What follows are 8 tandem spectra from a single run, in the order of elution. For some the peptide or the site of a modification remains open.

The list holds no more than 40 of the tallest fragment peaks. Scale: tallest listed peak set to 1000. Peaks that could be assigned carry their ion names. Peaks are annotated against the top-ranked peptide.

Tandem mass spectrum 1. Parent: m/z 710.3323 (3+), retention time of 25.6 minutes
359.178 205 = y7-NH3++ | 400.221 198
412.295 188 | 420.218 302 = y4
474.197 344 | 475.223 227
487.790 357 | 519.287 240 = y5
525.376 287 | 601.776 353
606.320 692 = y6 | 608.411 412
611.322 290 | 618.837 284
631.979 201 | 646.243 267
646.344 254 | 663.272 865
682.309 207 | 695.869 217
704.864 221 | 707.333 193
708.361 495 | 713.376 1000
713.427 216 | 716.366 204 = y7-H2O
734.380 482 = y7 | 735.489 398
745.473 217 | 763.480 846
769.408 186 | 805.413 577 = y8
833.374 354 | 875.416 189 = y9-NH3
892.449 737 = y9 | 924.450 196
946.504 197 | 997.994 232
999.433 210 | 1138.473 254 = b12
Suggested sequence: GNN[+0.9840]GDVHSPTASVSAQSVSSAR 0.70 or GN[+0.9840]NGDVHSPTASVSAQSVSSAR 0.15 or something else 0.15
Localization is not certain.

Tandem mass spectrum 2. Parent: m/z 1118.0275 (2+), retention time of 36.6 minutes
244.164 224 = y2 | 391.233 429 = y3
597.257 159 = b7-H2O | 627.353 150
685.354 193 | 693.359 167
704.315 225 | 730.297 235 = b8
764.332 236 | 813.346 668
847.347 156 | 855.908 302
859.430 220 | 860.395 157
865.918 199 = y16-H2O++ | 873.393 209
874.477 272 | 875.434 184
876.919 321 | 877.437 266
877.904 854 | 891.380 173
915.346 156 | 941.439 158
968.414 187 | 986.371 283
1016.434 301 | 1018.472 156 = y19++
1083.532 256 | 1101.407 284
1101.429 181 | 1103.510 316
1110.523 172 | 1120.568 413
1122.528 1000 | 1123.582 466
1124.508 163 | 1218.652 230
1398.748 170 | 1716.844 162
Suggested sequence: GAATDAQN[+0.9840]GGTENQQSTIVFPK 0.50 or something else 0.50

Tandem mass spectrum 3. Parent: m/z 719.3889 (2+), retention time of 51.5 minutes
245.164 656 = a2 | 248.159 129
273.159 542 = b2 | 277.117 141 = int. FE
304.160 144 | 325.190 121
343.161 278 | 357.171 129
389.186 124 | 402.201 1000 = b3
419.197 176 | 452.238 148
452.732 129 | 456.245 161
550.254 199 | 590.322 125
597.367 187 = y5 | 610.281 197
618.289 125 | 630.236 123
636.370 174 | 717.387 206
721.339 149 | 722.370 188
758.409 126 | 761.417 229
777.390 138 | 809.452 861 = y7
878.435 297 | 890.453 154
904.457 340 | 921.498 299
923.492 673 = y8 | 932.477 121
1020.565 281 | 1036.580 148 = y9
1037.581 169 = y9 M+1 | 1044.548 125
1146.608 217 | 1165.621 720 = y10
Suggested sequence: [+26.0157]-VFEINPDHSIIK 0.35 or something else 0.65

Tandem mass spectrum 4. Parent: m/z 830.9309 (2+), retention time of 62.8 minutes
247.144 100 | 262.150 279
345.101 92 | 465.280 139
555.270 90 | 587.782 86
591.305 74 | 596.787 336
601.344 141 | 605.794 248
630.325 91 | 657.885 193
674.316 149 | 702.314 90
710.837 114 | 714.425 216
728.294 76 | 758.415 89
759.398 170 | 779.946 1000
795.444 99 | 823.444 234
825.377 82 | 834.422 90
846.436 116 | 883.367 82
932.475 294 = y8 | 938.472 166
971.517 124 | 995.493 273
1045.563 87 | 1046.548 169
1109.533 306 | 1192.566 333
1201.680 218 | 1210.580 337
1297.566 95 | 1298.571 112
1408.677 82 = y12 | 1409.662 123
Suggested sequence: [+26.0157]-ILAEEFGWDKDLAK 0.40 or something else 0.60

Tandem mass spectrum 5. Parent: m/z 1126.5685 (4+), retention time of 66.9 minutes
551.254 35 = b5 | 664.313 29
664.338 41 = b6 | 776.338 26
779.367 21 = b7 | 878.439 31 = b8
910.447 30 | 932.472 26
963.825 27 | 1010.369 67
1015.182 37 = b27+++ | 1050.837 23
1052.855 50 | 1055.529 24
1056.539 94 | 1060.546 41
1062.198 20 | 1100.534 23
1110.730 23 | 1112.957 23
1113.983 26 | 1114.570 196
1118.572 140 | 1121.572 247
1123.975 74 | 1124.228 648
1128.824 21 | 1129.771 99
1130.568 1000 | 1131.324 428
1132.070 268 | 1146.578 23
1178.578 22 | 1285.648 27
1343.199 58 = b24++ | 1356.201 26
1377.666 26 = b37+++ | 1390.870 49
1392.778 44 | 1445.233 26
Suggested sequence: LGEHNIDVLEGNEQFINAAK[+27.9949]IITHPNFNGNTLDNDIMLIK 0.15 or LGEHNIDVLEGNEQFINAAKIITHPNFNGNTLDNDIMLIK[+27.9949] 0.10 or something else 0.75
Localization is not certain.

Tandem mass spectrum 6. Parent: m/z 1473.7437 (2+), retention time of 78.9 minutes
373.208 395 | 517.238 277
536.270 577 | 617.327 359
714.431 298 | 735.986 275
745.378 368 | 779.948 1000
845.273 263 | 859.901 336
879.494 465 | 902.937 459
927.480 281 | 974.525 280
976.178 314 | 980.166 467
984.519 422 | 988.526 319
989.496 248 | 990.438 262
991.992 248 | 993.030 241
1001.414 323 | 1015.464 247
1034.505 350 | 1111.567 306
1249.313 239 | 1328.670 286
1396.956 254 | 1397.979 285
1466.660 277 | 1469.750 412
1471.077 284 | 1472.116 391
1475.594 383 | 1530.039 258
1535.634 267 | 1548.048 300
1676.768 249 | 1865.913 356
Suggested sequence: no confident match

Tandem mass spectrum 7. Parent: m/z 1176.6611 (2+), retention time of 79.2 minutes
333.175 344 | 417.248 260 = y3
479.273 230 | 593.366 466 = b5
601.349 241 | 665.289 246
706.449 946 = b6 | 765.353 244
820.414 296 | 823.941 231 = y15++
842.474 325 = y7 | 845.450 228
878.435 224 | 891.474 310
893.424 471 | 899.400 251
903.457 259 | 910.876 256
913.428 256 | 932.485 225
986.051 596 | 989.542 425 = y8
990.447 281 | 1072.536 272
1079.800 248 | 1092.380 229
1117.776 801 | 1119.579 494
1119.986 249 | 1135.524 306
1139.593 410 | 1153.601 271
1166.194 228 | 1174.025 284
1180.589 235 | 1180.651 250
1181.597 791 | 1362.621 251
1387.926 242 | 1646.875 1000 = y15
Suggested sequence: [+42.0106]-LNLPILPTTTIGSFPQTVELR 0.35 or something else 0.65

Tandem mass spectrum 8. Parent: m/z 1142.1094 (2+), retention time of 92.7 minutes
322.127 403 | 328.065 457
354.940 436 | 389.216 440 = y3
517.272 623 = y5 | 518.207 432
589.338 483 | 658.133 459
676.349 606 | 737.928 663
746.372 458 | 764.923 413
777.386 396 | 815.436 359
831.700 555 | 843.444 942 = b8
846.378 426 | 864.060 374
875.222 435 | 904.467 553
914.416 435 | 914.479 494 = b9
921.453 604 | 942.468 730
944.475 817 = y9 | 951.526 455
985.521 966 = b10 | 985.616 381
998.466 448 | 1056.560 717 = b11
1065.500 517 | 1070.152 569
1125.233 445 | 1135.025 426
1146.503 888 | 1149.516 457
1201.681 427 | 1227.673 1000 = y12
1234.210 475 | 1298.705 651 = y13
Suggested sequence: [+26.0157]-STLTDSLVAAAGIIAQEVAGDVR 0.30 or something else 0.70

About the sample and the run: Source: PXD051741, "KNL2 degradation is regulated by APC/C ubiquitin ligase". Sample from Arabidopsis thaliana. The study asks how the kinetochore protein KNL2 is degraded in Arabidopsis and tests the role of the APC/C ubiquitin ligase. Tagged KNL2 was affinity-purified from Arabidopsis suspension cells, and the co-purified proteins were identified by gel-based LC-MS/MS to find interaction partners, including ubiquitin-pathway proteins. Sample conditions: extract: IgG bead affinity purification, in-gel tryptic digest. The protease used was trypsin. Instrument of acquisition: maXis.